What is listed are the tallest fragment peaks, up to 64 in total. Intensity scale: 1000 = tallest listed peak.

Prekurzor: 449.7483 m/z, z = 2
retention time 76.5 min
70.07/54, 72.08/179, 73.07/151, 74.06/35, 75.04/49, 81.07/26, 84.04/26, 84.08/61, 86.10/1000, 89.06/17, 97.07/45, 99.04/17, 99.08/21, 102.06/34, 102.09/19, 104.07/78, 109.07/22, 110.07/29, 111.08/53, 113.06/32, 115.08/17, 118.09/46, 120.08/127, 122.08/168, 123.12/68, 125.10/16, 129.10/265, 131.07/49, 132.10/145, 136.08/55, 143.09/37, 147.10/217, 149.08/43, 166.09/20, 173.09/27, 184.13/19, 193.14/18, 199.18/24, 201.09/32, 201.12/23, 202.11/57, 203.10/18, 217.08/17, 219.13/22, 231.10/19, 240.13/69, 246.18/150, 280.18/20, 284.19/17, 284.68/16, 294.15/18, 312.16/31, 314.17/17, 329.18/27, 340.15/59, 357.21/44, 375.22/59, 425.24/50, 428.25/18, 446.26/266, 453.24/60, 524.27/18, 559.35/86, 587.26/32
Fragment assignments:
| m/z | ion |
|---|---|
| 72.08 | immonium V |
| 84.04 | a1 |
| 84.08 | immonium K-NH3 |
| 86.10 | immonium L/I |
| 102.06 | immonium E |
| 118.09 | y1 |
| 173.09 | AE-CO internal |
| 201.09 | AE internal |
| 246.18 | y2 |
| 280.18 | y5²⁺ |
| 312.16 | a3 |
| 314.17 | LAE internal |
| 329.18 | AEK internal |
| 340.15 | b3 |
| 357.21 | y3-H2O |
| 375.22 | y3 |
| 425.24 | a4 |
| 428.25 | y4-H2O |
| 446.26 | y4 |
| 453.24 | b4 |
| 524.27 | b5 |
| 559.35 | y5 |
Peptide matches: {"[-17.0265]-QDLLAEKV": "confident, 99%"}
Mods: cyclisation to pyroglutamate on the N-terminus
Elemental formula: C40H67N9O14
Monoisotopic mass: 897.4807 Da
Precursor mass error: +1.4 ppm
Matched intensity: 51%
Cleavages seen: 5 of 7
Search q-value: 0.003
Source protein: Guanine nucleotide-binding protein G(s) subunit alpha isoforms short (GNAS, P63092)
Position in protein: 294-301
Organism: Homo sapiens

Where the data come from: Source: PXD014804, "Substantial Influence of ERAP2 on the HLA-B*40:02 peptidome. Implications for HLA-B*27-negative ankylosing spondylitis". The sample is from Homo sapiens. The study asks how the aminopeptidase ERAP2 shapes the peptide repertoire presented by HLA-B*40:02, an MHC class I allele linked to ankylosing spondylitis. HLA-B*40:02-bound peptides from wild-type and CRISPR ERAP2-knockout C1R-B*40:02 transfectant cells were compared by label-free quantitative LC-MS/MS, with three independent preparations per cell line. Data were acquired on peptides that had not been treated with a protease. How were the spectra acquired? On Q Exactive, using HCD.